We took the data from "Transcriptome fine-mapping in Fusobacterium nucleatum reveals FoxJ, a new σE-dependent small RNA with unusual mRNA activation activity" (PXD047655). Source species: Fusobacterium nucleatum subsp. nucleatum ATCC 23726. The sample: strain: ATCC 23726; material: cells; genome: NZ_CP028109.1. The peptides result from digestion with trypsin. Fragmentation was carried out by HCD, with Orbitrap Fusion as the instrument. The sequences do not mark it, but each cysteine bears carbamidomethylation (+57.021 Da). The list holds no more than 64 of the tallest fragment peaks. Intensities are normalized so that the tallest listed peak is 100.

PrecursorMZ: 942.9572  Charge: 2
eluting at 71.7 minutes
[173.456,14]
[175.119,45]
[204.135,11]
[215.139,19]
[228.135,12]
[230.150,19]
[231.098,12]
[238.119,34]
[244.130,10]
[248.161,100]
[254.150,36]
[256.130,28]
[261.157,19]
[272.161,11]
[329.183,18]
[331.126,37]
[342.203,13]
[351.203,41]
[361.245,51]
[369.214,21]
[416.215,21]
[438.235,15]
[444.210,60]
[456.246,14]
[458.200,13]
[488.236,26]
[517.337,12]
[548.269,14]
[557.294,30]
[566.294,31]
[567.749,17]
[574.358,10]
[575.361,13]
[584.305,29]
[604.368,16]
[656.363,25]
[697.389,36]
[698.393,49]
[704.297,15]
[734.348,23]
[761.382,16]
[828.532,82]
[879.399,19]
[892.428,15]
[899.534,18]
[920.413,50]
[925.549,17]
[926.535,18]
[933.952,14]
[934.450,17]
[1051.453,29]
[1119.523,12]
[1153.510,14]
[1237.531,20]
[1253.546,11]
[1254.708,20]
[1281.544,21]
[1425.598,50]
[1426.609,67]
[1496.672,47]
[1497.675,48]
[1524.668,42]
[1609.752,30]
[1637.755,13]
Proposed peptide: EGRDLYGEMTESGVITK
Probability: 99%
Calculated mass: 1883.8935 Da
Error: +3.4 ppm
Bonds covered: 9 of 16
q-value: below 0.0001
From protein: ATP synthase subunit beta (atpD, Q8RGE2)
Organism: Fusobacterium nucleatum
Precursor neutral mass: 1883.900 Da
Order not fixed by the main ion series: E1-D4, L5-Y6, G7-E8, T10-E11, T16-K17
Explained peaks:
[173.456,14] <unknown>
[175.119,45] <unknown>
[204.135,11] <unknown>
[215.139,19] <unknown>
[228.135,12] <unknown>
[230.150,19] <y2-H2O>
[231.098,12] <unknown>
[238.119,34] <unknown>
[244.130,10] <int(SGV)>
[248.161,100] <y2>
[254.150,36] <unknown>
[256.130,28] <unknown>
[261.157,19] <unknown>
[272.161,11] <unknown>
[329.183,18] <unknown>
[331.126,37] <unknown>
[342.203,13] <unknown>
[351.203,41] <unknown>
[361.245,51] <y3>
[369.214,21] <unknown>
[416.215,21] <unknown>
[438.235,15] <unknown>
[444.210,60] <unknown>
[456.246,14] <unknown>
[458.200,13] <b4>
[488.236,26] <unknown>
[517.337,12] <y5>
[548.269,14] <unknown>
[557.294,30] <unknown>
[566.294,31] <unknown>
[567.749,17] <b10-H2O^2+>
[574.358,10] <unknown>
[575.361,13] <unknown>
[584.305,29] <unknown>
[604.368,16] <y6>
[656.363,25] <unknown>
[697.389,36] <unknown>
[698.393,49] <unknown>
[704.297,15] <b13-H2O^2+>
[734.348,23] <b6>
[761.382,16] <unknown>
[828.532,82] <unknown>
[879.399,19] <unknown>
[892.428,15] <unknown>
[899.534,18] <unknown>
[920.413,50] <b8>
[925.549,17] <unknown>
[926.535,18] <unknown>
[933.952,14] <p-H2O^2+>
[934.450,17] <p-NH3^2+>
[1051.453,29] <b9>
[1119.523,12] <unknown>
[1153.510,14] <unknown>
[1237.531,20] <unknown>
[1253.546,11] <a11>
[1254.708,20] <unknown>
[1281.544,21] <b11>
[1425.598,50] <b13>
[1426.609,67] <b13 isotope>
[1496.672,47] <a14>
[1497.675,48] <a14 isotope>
[1524.668,42] <b14>
[1609.752,30] <a15>
[1637.755,13] <b15>